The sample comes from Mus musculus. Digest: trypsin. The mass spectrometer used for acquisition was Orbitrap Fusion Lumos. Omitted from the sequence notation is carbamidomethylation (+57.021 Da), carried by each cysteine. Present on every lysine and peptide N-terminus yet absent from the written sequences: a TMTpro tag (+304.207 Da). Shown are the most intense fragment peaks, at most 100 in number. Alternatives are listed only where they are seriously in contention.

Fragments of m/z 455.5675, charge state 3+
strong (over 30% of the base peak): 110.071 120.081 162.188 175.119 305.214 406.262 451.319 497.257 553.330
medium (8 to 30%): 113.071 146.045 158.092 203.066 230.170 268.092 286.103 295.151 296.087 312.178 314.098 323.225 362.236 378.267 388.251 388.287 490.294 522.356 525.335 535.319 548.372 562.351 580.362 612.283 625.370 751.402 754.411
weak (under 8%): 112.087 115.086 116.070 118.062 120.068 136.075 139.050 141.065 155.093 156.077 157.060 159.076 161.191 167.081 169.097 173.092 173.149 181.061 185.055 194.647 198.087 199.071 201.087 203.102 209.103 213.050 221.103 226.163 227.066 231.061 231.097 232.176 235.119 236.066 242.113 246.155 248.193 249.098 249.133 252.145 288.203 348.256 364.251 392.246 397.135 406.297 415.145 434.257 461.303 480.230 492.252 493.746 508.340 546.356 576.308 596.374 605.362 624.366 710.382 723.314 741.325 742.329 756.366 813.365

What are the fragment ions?
y1 175.119
y2 312.178
y4 497.257
y4^2 249.133
y5 612.283
y6 741.325
b1 406.262
b2 553.330
b3 624.366
y1-17 158.092
y2-17 295.151
y4-17 480.230
y6-18 723.314
b2-18 535.319
a1 378.267
a2 525.335
a3 596.374
H immonium 110.071
R-17 immonium 112.087
F immonium 120.081
cleaved tag 305.214

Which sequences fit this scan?
TFAEDGQHR (confidence 99%)

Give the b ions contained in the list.
b1, b2 and b3.